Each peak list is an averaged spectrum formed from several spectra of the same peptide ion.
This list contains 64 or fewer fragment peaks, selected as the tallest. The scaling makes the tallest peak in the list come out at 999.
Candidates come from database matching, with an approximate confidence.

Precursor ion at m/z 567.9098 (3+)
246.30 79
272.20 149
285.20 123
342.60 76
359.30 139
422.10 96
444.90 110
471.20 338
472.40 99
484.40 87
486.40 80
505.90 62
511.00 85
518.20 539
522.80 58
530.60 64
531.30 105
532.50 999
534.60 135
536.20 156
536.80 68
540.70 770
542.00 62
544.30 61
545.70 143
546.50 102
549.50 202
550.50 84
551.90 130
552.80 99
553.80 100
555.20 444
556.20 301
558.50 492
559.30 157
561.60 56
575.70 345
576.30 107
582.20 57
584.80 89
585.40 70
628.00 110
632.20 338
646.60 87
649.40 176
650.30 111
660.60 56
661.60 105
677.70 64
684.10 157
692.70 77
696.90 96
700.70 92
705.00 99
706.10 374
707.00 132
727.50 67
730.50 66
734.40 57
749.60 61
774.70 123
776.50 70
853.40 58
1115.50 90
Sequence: QYFLDM(ox)GFDC(cam)HPR, probability 99%
Modified residues: oxidation on M6 and carbamidomethylation on C10
Intensity explained: 26%
Bonds covered: 8 of 12
Protein match: Brefeldin A resistance protein (bfr1, P41820)
Position in protein: 399-411
Protein's organism: Schizosaccharomyces pombe
Interpreted peaks: 272.20 (y2 +PR); 285.20 (y4²⁺ +C(cam)H); 684.10 (y5 +D); 342.60 (y5²⁺); 444.90 (y7²⁺ +GF); 518.20 (y8²⁺ +M(ox)); 575.70 (y9²⁺ +D); 632.20 (y10²⁺ +L); 706.10 (y11²⁺ +F); 471.20 (y11³⁺); 422.10 (b3-NH3 or y10³⁺)

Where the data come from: organism=Schizosaccharomyces pombe. How were the ions fragmented? By CID. Expect fragment mass errors of up to 0.5 m/z.